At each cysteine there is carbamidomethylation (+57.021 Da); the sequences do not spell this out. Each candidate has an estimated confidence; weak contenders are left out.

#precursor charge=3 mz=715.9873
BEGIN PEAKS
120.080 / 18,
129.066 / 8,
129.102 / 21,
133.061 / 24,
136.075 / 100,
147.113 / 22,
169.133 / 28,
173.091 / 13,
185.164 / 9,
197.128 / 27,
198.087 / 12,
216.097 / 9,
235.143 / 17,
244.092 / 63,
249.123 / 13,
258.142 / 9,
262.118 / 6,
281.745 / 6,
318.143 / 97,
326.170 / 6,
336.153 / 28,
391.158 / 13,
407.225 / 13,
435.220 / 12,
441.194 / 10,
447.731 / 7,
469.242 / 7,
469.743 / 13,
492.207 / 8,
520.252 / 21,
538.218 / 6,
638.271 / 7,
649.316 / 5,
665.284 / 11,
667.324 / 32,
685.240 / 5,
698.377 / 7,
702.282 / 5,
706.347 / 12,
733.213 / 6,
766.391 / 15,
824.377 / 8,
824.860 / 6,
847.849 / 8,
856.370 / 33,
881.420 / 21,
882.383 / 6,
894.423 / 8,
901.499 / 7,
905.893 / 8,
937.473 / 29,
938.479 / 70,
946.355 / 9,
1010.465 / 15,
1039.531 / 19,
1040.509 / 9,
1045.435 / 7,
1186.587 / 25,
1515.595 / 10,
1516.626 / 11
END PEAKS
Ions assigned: y1 (147.113), y4 (520.252), y5 (667.324), y6 (766.391), y7 (881.420), y8 (1010.465), y12 (1515.595), y14 2+ (856.370), y15 2+ (905.893), b2 (173.091), b3 (336.153), b4 (435.220), y1-H2O (129.102), y2-NH3 (258.142), y14-NH3 2+ (847.849), b3-H2O (318.143), a4 (407.225), internal VP-CO (169.133), internal VP (197.128), internal FN (262.118), internal PVE (326.170), internal PVED (441.194), immonium F (120.080), immonium Y (136.075)
Rank 1: ATYVPVEDNM(ox)EDVFNMQK, 99%
PTMs: oxidation on M10
Monoisotopic mass: 2144.9395 Da
Precursor error: +0.3 ppm
Bonds covered: 10 of 17
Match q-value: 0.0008
From protein: ATP-dependent RNA helicase glh-1 (glh-1, P34689)
Residues: 294-311

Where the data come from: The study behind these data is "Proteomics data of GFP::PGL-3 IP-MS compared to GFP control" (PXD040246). The analysed material came from Caenorhabditis elegans. The sample: material: embryos; treatment: heat stress (26 °C); extract: GFP-Trap immunoprecipitation. The proteins underwent trypsin digestion. Spectra were acquired by HCD fragmentation; the instrument was Orbitrap Exploris 480.